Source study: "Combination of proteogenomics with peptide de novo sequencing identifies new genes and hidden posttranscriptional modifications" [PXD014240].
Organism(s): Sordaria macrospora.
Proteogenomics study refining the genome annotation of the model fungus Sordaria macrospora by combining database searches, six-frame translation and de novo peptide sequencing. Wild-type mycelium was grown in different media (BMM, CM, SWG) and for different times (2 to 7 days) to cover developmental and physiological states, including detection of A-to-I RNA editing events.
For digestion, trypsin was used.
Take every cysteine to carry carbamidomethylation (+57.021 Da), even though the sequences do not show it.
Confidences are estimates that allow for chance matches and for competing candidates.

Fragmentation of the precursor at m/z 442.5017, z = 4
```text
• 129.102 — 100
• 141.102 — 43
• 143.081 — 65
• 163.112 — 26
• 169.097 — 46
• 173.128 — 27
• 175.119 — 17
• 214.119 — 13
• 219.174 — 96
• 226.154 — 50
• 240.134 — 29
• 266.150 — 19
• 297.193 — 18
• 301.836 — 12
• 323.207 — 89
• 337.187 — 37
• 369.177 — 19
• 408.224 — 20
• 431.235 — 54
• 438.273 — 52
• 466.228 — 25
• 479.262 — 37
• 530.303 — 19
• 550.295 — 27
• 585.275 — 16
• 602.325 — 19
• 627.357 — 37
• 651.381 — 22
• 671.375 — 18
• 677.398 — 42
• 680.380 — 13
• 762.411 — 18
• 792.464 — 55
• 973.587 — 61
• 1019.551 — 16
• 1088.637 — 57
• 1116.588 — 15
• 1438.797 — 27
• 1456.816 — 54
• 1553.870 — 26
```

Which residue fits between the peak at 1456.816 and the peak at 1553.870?
That is a gap of 97.054, so it matches proline (P) (residue mass 97.053).

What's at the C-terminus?
Proline [P].

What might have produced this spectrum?
AAAPPAAEPAKPKEPPKP
Conf.: secure

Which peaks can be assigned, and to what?
141.102 int(AP-CO)
143.081 b(2)+
169.097 int(AP)
214.119 b(3)+
226.154 y(2)-H2O+
240.134 int(AAP)
266.150 int(APP)
297.193 int(PAK)
323.207 y(3)-H2O+
337.187 int(AAPP)
369.177 int(PAAE)
408.224 b(5)+
438.273 y(4)+
466.228 int(PPAAE)
479.262 b(6)+
550.295 b(7)+
651.381 int(PAKPKE)
671.375 y(13)-H2O++
677.398 y(6)-H2O+
680.380 y(13)++
762.411 b(16)++
792.464 y(7)+
973.587 y(9)-H2O+
1088.637 y(10)+
1438.797 y(14)-H2O+
1456.816 y(14)+
1553.870 y(15)+